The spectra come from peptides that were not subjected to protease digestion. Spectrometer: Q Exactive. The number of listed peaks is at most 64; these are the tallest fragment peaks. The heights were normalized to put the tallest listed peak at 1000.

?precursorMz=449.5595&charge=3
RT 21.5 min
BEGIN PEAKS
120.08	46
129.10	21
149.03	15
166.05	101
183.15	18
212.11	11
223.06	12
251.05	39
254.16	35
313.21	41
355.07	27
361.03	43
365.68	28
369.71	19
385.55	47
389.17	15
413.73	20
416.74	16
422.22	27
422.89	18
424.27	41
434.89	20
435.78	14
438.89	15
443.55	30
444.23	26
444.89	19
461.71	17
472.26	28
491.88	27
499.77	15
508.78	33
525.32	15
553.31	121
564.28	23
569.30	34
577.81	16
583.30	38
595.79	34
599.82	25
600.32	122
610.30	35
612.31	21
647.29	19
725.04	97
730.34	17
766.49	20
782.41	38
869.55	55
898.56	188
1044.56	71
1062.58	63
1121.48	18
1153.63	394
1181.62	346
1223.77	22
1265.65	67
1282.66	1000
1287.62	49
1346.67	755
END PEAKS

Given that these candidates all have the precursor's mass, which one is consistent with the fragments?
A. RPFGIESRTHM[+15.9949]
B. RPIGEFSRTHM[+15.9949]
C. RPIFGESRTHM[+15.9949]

B = RPIGEFSRTHM[+15.9949]. Matched fragment ions of the b and y series: 7 for A, 9 for B and 7 for C.

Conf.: high, 99%
Labelled peaks: 120.08 -> imm F, 166.05 -> y_1+, 254.16 -> b_2+, 389.17 -> y_6-NH3++, 424.27 -> b_4+, 443.55 -> parent-H2O+++, 472.26 -> b_8++, 525.32 -> a_5+, 553.31 -> b_5+, 595.79 -> y_10++, 647.29 -> y_5+, 1044.56 -> b_9+, 1153.63 -> a_10+, 1181.62 -> b_10+, 1346.67 -> parent+